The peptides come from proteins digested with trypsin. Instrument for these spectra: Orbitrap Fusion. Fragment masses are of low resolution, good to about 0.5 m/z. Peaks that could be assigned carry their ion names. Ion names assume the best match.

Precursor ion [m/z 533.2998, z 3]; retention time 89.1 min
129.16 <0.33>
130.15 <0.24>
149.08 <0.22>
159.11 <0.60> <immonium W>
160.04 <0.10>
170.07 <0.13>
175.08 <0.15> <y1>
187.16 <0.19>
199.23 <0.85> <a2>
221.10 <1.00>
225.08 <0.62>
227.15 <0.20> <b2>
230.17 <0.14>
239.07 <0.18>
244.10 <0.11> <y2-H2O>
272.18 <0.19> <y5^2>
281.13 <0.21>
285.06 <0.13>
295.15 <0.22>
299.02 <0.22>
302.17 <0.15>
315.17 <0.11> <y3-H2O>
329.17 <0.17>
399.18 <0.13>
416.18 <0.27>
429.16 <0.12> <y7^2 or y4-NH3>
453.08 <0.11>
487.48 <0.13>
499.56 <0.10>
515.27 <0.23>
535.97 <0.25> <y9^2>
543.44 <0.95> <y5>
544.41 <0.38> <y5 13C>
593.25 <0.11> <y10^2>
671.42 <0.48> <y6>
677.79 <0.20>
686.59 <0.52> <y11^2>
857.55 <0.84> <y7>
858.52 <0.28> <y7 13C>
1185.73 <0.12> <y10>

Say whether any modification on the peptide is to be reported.
Nope.

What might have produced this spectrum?
LLWDNVWKPLASR (confidence 99%)

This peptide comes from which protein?
ESX-1 secretion-associated protein EspK (MSMEG_0071, A0QNK1), residues 683 to 695 (shared; other genes: 2).

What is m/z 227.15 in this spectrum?
The ion b2 accounts for m/z 227.15: the first 2 residues (LL), charge 1+.